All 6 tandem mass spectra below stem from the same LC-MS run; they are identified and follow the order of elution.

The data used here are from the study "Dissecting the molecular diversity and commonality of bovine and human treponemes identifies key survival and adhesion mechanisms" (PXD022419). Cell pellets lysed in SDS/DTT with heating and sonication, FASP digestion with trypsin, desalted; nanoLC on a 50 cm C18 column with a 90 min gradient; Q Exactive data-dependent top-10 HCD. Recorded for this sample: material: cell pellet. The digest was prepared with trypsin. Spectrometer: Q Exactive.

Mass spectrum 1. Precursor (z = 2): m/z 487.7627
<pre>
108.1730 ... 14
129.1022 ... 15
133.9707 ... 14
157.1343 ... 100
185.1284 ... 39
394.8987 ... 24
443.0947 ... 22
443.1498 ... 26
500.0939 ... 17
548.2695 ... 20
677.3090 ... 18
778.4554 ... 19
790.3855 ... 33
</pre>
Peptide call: ALLENTADK - 90%
Formula: C41H71N11O16 | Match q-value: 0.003 | Observed mass: 973.511 Da
Peaks accounted for: 129.10 = y1-H2O; 157.13 = a2; 185.13 = b2; 548.27 = y5; 677.31 = y6; 790.39 = y7

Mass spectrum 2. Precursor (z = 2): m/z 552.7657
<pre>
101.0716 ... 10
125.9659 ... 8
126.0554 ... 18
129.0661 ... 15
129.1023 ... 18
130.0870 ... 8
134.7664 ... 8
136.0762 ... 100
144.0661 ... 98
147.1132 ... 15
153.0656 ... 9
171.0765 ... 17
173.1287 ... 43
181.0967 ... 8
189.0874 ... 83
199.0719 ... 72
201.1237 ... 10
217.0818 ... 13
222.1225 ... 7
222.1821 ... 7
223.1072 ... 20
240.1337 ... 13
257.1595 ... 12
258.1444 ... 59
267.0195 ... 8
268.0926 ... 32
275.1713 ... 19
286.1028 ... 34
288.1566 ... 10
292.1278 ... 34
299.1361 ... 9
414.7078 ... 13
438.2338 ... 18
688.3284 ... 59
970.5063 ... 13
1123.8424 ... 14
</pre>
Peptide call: DTSLSYYQK - 99%
Formula: C49H73N11O18 | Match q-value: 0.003 | Observed mass: 1103.517 Da
Peaks accounted for: 101.07 = imm(Q); 129.10 = y1-H2O; 130.09 = y1-NH3; 136.08 = imm(Y); 147.11 = y1; 173.13 = internal-SL-CO; 189.09 = a2; 199.07 = b2-H2O; 201.12 = internal-SL; 217.08 = b2; 257.16 = y2-H2O; 258.14 = y2-NH3; 275.17 = y2; 286.10 = b3-H2O; 288.16 = internal-SLS; 292.13 = internal-YQ; 438.23 = y3; 688.33 = y5

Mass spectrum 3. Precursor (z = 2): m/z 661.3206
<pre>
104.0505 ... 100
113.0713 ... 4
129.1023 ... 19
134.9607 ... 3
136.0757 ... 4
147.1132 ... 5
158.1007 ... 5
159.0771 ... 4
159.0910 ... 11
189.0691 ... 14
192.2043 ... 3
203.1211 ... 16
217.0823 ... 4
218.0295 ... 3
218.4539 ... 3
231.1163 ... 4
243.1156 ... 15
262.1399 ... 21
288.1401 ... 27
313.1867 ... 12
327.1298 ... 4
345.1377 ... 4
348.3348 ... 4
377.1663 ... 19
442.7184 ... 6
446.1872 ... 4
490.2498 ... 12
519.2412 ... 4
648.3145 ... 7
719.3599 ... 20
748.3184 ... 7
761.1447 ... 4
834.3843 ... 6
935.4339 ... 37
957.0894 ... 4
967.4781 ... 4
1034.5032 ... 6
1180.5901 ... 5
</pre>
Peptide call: VGMVTDAGTIDDK - 99%
Formula: C54H92N14O22S | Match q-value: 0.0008 | Observed mass: 1320.627 Da
Peaks accounted for: 104.05 = imm(M); 129.10 = a2; 147.11 = y1; 159.08 = internal-GT; 189.07 = internal-GM; 203.12 = internal-MV-CO; 217.08 = internal-TD; 231.12 = internal-MV; 262.14 = y2; 288.14 = b3; 377.17 = y3; 490.25 = y4; 648.31 = y6; 719.36 = y7; 834.38 = y8; 935.43 = y9; 1034.50 = y10

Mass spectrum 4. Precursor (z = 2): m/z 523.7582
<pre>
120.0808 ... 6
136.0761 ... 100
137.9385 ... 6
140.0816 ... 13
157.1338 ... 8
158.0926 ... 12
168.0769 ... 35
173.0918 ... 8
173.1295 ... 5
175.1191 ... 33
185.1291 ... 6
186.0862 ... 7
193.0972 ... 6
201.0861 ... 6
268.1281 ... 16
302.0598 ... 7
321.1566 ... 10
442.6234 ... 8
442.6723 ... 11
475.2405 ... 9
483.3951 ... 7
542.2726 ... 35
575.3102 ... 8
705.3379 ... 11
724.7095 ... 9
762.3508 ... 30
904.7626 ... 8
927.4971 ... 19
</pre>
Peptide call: QGVGYGFYR - 99%
Formula: C49H67N13O13 | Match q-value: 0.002 | Observed mass: 1045.502 Da
Peaks accounted for: 120.08 = imm(F); 136.08 = imm(Y); 158.09 = a2; 168.08 = b2-H2O; 175.12 = y1; 186.09 = b2; 268.13 = b3-NH3; 321.16 = y2-NH3; 542.27 = y4; 705.34 = y5; 762.35 = y6

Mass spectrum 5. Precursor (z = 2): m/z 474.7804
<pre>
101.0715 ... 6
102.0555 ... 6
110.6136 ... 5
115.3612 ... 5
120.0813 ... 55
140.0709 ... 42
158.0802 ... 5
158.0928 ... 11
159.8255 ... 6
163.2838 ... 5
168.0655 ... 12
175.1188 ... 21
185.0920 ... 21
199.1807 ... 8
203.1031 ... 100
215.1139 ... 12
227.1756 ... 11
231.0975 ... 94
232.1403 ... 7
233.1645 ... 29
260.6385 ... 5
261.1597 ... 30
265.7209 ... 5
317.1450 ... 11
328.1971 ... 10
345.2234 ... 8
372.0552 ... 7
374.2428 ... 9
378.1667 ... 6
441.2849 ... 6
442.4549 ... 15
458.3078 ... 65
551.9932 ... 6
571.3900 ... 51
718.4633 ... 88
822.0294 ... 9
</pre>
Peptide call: TEFILLGR - 99%
Formula: C44H73N11O12 | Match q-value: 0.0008 | Observed mass: 947.546 Da
Peaks accounted for: 102.06 = imm(E); 120.08 = imm(F); 158.09 = y1-NH3; 175.12 = y1; 199.18 = internal-IL-CO; 203.10 = a2; 215.11 = y2-NH3; 227.18 = internal-IL; 231.10 = b2; 232.14 = y2; 233.16 = internal-FI-CO; 261.16 = internal-FI; 328.20 = y3-NH3; 345.22 = y3; 374.24 = internal-FIL; 378.17 = b3; 441.28 = y4-NH3; 458.31 = y4; 571.39 = y5; 718.46 = y6

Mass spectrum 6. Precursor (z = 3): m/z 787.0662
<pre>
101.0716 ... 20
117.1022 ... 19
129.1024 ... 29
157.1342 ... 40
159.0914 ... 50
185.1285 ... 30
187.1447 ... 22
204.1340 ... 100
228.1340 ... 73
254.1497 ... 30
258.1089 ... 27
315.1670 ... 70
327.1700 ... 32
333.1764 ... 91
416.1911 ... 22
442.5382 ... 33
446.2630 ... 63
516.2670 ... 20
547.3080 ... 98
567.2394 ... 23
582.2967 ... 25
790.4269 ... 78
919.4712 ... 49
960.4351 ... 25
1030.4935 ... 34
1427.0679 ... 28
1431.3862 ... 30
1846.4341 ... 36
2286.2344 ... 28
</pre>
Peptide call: ALGTWAGSTDPGVVQEGSVTIEGK - 90%
Formula: C102H163N27O37 | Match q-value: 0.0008 | Observed mass: 2358.177 Da
Peaks accounted for: 101.07 = imm(Q); 129.10 = y1-H2O; 157.13 = a2; 159.09 = imm(W); 185.13 = b2; 204.13 = y2; 228.13 = internal-VQ; 254.15 = internal-PGV; 258.11 = internal-QE; 315.17 = y3-H2O; 333.18 = y3; 416.19 = internal-GTWA; 446.26 = y4; 547.31 = y5; 582.30 = b6-H2O; 790.43 = y8; 919.47 = y9; 960.44 = b10